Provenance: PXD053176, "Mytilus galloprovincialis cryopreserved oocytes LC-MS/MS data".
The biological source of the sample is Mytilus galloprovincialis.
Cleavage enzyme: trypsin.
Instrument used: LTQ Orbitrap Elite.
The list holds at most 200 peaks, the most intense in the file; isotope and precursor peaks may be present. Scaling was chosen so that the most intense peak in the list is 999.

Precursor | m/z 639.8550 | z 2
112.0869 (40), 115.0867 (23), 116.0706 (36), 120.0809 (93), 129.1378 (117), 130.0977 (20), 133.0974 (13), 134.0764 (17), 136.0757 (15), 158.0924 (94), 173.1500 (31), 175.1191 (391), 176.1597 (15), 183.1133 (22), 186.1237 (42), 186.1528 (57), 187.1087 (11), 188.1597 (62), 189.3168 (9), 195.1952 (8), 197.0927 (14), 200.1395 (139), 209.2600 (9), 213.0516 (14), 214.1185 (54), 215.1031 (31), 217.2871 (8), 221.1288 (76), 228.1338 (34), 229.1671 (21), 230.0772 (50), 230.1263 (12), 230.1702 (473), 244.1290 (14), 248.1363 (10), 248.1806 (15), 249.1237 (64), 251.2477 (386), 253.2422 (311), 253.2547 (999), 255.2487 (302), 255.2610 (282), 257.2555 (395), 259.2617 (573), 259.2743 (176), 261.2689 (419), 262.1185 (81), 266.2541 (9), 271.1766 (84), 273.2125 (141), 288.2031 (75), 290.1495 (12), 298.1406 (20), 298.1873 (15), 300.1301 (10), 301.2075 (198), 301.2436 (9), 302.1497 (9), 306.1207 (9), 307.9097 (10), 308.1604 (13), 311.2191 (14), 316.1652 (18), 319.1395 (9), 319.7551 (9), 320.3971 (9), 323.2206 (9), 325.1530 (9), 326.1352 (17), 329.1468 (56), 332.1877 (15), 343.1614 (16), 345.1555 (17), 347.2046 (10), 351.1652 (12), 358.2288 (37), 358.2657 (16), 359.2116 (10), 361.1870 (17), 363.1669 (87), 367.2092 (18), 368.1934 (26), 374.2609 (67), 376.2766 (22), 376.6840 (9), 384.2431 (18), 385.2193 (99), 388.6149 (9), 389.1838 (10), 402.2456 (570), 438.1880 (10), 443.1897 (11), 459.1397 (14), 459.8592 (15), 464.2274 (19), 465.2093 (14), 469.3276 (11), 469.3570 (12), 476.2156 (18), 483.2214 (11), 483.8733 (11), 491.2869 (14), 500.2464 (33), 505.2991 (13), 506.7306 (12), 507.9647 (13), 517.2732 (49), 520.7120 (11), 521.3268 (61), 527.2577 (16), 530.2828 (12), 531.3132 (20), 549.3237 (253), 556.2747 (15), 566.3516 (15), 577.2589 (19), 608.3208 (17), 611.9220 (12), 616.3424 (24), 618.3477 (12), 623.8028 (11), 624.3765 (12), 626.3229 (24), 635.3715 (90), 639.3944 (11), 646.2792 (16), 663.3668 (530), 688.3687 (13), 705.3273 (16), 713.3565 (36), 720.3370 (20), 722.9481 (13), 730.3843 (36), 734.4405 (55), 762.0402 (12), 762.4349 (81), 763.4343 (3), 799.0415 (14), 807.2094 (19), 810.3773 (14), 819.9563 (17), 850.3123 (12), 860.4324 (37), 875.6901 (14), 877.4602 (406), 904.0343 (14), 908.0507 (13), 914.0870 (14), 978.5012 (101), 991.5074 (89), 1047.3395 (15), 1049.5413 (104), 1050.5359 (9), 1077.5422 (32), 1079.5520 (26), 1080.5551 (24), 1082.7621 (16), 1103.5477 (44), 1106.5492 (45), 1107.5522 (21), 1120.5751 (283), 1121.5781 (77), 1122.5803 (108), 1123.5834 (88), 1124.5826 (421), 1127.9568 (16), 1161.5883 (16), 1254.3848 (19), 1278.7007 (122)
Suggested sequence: (tmt)-ATFNVDNIR
Assignment confidence: 0.99
Modifications: a TMT 6/10/11-plex tag on the N-terminus | Formula: C53[13C]4H92N15[15N]O17 | Theoretical neutral mass: 1277.6931 Da | Precursor error: +1.8 ppm | Protein's organism: Mytilus galloprovincialis
Peak annotations: 402.2456 y3, 663.3668 b4, 230.1702 whole tag, 877.4602 b6, 175.1191 y1, 549.3237 b3, 301.2075 b1, 273.2125 a1, 1278.7007 prec, 129.1378 reporter, 978.5012 y8, 385.2193 y3-NH3, 158.0924 y1-NH3, 120.0809 Imm-F, 635.3715 a4, 991.5074 b7, 363.1669 internal-TFN, 271.1766 y2-NH3, 762.4349 b5, 288.2031 y2, 374.2609 a2, 521.3268 a3, 329.1468 internal-NVD, 734.4405 a5, 517.2732 y4, 112.0869 Imm-R-NH3, 860.4324 b6-NH3, 730.3843 y6, 713.3565 y6-NH3, 500.2464 y4-NH3, 616.3424 y5, 531.3132 b3-H2O, 384.2431 b2-H2O, 476.2156 internal-FNVD, 361.1870 internal-FNV, 345.1555 internal-TFN-H2O, 343.1614 internal-DNI, 443.1897 internal-NVDN, 763.4343 b5 isotope